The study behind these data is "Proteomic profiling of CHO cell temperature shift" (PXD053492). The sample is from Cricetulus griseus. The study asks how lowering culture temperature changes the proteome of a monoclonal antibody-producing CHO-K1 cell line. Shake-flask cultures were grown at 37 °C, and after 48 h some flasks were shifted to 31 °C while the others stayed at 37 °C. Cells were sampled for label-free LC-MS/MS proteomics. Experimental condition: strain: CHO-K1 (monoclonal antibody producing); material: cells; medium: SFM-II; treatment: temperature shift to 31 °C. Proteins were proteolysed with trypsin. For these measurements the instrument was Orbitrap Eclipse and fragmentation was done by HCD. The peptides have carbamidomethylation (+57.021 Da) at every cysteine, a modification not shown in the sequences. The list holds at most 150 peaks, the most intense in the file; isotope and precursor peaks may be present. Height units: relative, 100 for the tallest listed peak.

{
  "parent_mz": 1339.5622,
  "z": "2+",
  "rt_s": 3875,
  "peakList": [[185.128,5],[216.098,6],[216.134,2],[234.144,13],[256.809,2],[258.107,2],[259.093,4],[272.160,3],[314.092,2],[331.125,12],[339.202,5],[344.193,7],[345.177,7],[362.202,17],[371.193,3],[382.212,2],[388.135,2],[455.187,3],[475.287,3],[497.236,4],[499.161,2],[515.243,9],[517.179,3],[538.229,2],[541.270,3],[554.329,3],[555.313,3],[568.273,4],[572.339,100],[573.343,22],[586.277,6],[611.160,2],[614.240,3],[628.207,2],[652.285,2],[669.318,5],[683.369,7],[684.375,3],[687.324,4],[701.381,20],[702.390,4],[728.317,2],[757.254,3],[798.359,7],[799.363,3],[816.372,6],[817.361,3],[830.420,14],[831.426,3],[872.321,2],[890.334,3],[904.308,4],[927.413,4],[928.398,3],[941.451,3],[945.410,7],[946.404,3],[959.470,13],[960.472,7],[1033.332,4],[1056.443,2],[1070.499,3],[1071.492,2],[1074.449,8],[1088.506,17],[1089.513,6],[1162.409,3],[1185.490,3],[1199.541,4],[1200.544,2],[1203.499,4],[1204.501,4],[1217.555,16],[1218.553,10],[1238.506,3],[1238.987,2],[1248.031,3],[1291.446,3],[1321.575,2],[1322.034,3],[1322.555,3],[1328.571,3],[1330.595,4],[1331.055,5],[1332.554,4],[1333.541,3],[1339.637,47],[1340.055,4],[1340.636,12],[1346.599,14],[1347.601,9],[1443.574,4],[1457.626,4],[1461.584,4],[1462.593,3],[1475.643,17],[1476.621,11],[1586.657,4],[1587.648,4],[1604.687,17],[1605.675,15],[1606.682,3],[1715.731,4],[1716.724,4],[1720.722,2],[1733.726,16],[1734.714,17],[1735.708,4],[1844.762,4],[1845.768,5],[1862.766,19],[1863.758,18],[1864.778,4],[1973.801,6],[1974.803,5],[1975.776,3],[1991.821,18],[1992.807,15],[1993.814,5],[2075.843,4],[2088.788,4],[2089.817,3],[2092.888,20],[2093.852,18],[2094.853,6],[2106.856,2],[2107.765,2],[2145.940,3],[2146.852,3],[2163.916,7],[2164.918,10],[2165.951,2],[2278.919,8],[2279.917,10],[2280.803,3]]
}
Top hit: ALSQDATEEEEEEEEEEEPIQSK
P(correct): 0.99
Mods: none; Molecular formula: C108H168N26O53; Calculated mass: 2677.1250 Da; Error: -5.7 ppm; Neutral mass: 2677.110 Da; Order not fixed by the main ion series: A1-L2, S22-K23
What each peak is:
234.144  y2
362.202  y3
475.287  y4
572.339  y5
701.381  y6
830.420  y7
959.470  y8
1088.506  y9
1217.555  y10
1346.599  y11
1475.643  y12
1604.687  y13
1733.726  y14
1862.766  y15
1991.821  y16
2092.888  y17
2163.916  y18
2278.919  y19
185.128  b2
272.160  b3
515.243  b5
586.277  b6
687.324  b7
816.372  b8
945.410  b9
1074.449  b10
1203.499  b11
1332.554  b12
1461.584  b13
216.134  y2-H2O
344.193  y3-H2O
345.177  y3-NH3
554.329  y5-H2O
555.313  y5-NH3
683.369  y6-H2O
941.451  y8-H2O
1070.499  y9-H2O
1199.541  y10-H2O
1328.571  y11-H2O
1457.626  y12-H2O
1586.657  y13-H2O
1715.731  y14-H2O
1844.762  y15-H2O
1845.768  y15-NH3
1973.801  y16-H2O
2075.843  y17-NH3
2146.852  y18-NH3
1238.506  y21-H2O^2
1238.987  y21-NH3^2
382.212  b4-H2O
497.236  b5-H2O
568.273  b6-H2O
669.318  b7-H2O
798.359  b8-H2O
927.413  b9-H2O
928.398  b9-NH3
1056.443  b10-H2O
1185.490  b11-H2O
1443.574  b13-H2O
2088.788  b18-H2O
1331.055  p-NH3^2
216.098  int(SQ)
259.093  int(EE)
331.125  int(SQD)
339.202  int(PIQ)
388.135  int(EEE)
517.179  int(EEEE)
573.343  y5 M+1
684.375  y6-H2O M+1
702.390  y6 M+1
799.363  b8-H2O M+1
831.426  y7 M+1
960.472  y8 M+1
1089.513  y9 M+1
1200.544  y10-H2O M+1
1204.501  b11 M+1
1218.553  y10 M+1
1347.601  y11 M+1
1462.593  b13 M+1
1587.648  y13-H2O M+1
1716.724  y14-H2O M+1
1734.714  y14 M+1
1735.708  y14 M+2
1863.758  y15 M+1
1974.803  y16-H2O M+1
2164.918  y18 M+1
2279.917  y19 M+1